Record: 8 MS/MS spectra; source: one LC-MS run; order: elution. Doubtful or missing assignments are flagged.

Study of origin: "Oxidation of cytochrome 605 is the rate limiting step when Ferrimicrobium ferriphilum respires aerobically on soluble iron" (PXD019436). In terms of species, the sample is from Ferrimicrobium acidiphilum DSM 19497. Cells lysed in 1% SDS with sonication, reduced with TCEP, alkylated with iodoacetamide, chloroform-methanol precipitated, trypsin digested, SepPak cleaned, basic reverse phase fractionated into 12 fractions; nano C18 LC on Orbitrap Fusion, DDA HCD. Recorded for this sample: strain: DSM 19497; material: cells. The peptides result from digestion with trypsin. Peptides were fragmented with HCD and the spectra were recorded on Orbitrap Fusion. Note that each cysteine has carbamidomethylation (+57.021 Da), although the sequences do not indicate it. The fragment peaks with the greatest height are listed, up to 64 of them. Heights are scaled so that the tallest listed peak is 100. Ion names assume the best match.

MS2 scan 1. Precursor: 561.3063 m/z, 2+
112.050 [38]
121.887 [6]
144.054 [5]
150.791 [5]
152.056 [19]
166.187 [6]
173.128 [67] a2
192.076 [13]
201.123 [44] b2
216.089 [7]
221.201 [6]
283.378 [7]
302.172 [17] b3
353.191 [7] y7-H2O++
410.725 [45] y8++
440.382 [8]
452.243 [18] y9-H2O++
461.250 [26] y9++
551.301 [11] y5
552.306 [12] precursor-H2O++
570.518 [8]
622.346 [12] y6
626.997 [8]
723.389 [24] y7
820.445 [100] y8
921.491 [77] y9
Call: TVTPTATTTTK
Probability: 99%
Could also be: -
Modifications: none | Theoretical neutral mass: 1120.5976 Da | Intensity explained: 77%

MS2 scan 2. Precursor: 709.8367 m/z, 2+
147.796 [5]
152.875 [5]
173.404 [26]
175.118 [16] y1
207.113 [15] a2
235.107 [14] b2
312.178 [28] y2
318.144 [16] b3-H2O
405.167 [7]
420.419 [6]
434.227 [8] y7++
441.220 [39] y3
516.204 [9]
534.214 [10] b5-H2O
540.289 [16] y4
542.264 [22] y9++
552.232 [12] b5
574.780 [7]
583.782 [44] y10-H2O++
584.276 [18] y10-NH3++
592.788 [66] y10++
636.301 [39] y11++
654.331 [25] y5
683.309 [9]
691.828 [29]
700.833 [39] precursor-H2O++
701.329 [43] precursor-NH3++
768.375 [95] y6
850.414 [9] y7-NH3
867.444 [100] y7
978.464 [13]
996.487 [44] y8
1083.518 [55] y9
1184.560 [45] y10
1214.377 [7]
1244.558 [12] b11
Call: FSTSEVNNVEHR
Probability: 99%
Could also be: -
Modifications: none | Theoretical neutral mass: 1417.6586 Da | Intensity explained: 87%

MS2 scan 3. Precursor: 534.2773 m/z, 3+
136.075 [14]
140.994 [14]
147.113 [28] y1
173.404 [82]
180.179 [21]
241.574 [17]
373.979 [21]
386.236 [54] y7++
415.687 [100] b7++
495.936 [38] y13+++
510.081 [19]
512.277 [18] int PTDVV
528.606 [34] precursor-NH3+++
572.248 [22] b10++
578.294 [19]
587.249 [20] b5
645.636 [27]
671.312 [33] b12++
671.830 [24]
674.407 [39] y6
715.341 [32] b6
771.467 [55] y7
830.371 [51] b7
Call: DEREGKDPTDVVLK
Probability: 99%
Could also be: -
Modifications: none | Theoretical neutral mass: 1599.8104 Da | Intensity explained: 67%

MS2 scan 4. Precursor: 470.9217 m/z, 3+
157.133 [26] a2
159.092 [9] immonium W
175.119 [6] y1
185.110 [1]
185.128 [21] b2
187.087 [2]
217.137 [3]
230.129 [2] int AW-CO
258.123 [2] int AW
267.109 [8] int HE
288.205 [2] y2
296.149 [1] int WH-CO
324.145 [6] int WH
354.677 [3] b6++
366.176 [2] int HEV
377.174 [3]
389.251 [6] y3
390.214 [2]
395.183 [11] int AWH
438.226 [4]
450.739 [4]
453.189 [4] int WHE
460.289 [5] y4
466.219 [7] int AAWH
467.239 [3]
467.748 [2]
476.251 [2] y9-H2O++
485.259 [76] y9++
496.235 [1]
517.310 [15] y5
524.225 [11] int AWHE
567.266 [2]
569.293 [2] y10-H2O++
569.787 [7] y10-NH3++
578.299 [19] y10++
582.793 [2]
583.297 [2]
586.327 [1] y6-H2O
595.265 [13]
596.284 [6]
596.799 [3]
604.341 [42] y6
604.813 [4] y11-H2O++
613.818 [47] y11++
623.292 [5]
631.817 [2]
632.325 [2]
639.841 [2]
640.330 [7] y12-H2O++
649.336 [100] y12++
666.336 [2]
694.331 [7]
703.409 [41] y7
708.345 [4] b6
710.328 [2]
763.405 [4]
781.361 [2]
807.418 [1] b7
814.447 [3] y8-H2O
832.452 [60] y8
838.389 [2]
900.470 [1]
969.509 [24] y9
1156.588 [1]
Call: IAAWHEVSGATIR
Probability: 99%
Could also be: -
Modifications: none | Theoretical neutral mass: 1409.7415 Da | Intensity explained: 87%

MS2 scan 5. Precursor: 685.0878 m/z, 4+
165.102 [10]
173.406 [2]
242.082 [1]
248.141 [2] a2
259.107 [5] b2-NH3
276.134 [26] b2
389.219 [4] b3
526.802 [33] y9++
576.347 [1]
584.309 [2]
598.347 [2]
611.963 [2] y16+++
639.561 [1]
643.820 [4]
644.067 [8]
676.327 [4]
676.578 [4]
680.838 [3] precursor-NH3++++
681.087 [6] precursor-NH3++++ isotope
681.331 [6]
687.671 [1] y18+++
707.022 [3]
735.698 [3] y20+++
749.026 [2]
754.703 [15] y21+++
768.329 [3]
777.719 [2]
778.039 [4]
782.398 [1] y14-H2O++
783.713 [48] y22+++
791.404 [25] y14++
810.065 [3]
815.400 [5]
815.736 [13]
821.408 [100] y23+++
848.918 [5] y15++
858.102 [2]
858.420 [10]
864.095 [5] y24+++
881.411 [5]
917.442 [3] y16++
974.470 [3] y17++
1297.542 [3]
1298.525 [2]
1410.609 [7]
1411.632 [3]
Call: FQLSGSGLNHDPSTEDHRLEAAISR
Probability: 99%
Could also be: -
Modifications: none | Theoretical neutral mass: 2736.3216 Da | Intensity explained: 72%

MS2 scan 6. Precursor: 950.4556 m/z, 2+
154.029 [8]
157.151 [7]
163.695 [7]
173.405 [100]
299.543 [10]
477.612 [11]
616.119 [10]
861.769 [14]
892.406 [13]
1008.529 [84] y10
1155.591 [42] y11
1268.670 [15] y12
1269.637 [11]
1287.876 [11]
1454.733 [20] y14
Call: GCDLGELFPAGFLSGGFR
Probability: 60%
Could also be: -

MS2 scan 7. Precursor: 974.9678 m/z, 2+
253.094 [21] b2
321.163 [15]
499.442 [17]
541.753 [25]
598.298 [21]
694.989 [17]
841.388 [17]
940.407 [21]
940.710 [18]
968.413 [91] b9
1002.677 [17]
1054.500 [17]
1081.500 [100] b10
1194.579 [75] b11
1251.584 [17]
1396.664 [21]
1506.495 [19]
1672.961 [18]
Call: DHPEVDFGALLGSGFSSLT
Probability: 90%
Could also be: -
Modifications: none | Theoretical neutral mass: 1947.9214 Da | Intensity explained: 52%

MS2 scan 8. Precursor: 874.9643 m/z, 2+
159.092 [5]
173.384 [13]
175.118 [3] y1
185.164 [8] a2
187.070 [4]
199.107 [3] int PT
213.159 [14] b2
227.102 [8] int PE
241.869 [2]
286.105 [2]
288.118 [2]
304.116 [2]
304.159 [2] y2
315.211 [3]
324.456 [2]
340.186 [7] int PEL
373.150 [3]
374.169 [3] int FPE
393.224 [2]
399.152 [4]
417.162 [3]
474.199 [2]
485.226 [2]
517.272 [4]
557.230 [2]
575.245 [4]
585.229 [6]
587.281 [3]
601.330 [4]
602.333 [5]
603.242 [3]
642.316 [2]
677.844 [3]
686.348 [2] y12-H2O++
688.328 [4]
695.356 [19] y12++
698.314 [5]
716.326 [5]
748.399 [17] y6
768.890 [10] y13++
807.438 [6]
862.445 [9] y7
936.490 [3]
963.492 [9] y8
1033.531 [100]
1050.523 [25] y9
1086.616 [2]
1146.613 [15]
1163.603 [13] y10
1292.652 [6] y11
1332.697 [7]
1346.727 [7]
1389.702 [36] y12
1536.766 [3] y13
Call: VLFPELSTNPTFVER
Probability: 99%
Could also be: -
Modifications: none | Theoretical neutral mass: 1747.9145 Da | Intensity explained: 45%